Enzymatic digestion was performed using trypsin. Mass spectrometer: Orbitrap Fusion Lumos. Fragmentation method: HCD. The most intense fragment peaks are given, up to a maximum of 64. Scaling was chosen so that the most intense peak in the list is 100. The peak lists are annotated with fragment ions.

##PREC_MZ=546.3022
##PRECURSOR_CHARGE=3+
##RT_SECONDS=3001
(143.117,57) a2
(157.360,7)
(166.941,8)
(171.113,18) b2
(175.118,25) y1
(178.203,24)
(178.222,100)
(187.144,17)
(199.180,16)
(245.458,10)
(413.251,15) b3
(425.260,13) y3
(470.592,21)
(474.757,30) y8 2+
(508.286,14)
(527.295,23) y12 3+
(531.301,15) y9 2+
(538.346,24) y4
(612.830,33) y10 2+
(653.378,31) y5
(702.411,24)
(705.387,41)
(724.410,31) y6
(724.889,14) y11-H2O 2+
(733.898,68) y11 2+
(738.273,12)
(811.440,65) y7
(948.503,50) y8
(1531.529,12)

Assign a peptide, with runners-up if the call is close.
{"GLK[+114.0429]YIHSADIIHR": "99%"}